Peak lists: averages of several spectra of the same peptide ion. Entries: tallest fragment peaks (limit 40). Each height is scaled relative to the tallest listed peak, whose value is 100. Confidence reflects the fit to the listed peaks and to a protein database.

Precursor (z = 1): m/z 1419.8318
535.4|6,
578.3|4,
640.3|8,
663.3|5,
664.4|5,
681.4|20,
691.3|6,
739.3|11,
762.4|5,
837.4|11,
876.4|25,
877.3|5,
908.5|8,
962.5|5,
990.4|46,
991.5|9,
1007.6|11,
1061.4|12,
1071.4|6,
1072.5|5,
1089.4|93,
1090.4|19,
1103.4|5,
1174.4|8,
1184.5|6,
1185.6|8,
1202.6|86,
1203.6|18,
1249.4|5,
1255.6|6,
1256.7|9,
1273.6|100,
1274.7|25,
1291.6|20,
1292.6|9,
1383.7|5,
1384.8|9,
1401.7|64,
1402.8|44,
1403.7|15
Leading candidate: AVLEVAGVHNVLAK (99%)
Chemical formula: C64H110N18O18 | Intensity explained: 76% | Backbone bonds with an ion: 10 of 13 | Protein match: Small ribosomal subunit protein uS5 (rpsE, P0A7W1) | Species: Escherichia coli
Annotated peaks: b7 at 640.3, y6-H2O at 663.3, y6 at 681.4, b8 at 739.3, y8 at 837.4, b9 at 876.4, b9 isotope at 877.3, y9 at 908.5, a10 at 962.5, b10 at 990.4, b10 isotope at 991.5, y10 at 1007.6, b11 at 1089.4, b11 isotope at 1090.4, b12-H2O at 1184.5, b12 at 1202.6, b12 isotope at 1203.6, b13-H2O at 1255.6, b13 at 1273.6, b13 isotope at 1274.7, p-H2O at 1401.7

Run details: Sampled organism(s): Escherichia coli. Fragmentation technique: CID. Fragment masses are of low resolution, good to about 0.5 m/z.